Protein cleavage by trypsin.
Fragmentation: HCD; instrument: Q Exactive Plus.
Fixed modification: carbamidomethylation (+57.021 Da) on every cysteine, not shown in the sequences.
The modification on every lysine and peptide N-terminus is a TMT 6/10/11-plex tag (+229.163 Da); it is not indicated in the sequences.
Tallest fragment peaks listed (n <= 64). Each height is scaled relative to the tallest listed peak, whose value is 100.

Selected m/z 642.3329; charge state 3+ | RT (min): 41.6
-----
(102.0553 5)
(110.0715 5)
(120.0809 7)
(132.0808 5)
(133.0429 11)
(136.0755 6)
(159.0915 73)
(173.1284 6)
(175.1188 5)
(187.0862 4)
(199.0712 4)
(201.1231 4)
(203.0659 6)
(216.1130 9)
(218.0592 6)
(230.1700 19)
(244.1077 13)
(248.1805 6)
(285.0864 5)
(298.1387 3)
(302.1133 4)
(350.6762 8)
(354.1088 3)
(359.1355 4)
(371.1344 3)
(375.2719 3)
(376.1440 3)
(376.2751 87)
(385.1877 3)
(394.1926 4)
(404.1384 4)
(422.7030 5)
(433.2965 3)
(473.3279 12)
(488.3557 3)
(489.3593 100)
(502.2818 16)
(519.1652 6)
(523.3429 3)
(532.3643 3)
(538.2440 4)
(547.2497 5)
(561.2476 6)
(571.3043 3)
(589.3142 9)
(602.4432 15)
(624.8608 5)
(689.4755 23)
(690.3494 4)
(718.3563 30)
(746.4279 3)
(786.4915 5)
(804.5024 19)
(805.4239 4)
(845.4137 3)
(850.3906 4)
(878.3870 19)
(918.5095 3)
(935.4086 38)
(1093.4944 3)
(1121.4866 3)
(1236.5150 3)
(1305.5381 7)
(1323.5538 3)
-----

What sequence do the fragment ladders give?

Precursor record: m/z 642.3329 | charge 3+ | neutral mass 1923.977 Da.

y series from the C-terminal end, starting value H2O + H+ (19.018):
y1 376.2751: +357.2573 = K(+229.16)
y2 489.3593: +113.0842 = L/I
y3 602.4432: +113.0839 = L/I
y4 689.4755: +87.0323 = S
y5 804.5024: +115.0269 = D
Gap from the last y ion to MH+: 1120.48 = a gap, not read here

Take a proton (1.007) as the start and read the b series from the N-terminus:
b? 502.2818: +501.2745 = a gap, not read here
b? 589.3142: +87.0324 = S
b? 718.3563: +129.0421 = E
b? 878.3870: +160.0307 = C(+57.02)
b? 935.4086: +57.0216 = G
b? 1121.4866: +186.0780 = W
b? 1236.5150: +115.0284 = D
b? 1323.5538: +87.0388 = S
The whole peptide (MH+ - H2O) lies 583.42 above the last b ion, matching a gap, not read here

Combined: [501.2745 Da]SECGWDSLLK. These steps give only the mass of each gap. L stands for leucine or isoleucine, which have the same mass.

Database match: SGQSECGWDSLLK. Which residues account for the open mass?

501.2745 Da is (+229.16)-SGQ, whose residues add up to 501.275.
The whole peptide comes to 1923.977 Da, against 1923.977 measured.

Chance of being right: 0.99
Peak assignments: 102.0553 (Imm-E) | 133.0429 (Imm-C(cam)) | 159.0915 (Imm-W) | 173.1284 (internal SL-CO) | 201.1231 (internal SL) | 203.0659 (internal DS) | 216.1130 (internal GW-CO) | 218.0592 (internal CG) | 230.1700 (cleaved tag) | 244.1077 (internal GW) | 302.1133 (internal WD) | 359.1355 (internal GWD) | 376.2751 (y1) | 404.1384 (internal CGW) | 489.3593 (y2) | 502.2818 (b3) | 519.1652 (internal CGWD) | 571.3043 (b4-H2O) | 589.3142 (b4) | 602.4432 (y3) | 689.4755 (y4) | 718.3563 (b5) | 786.4915 (y5-H2O) | 804.5024 (y5) | 850.3906 (a6) | 878.3870 (b6) | 935.4086 (b7) | 1093.4944 (a8) | 1121.4866 (b8) | 1236.5150 (b9) | 1305.5381 (b10-H2O) | 1323.5538 (b10)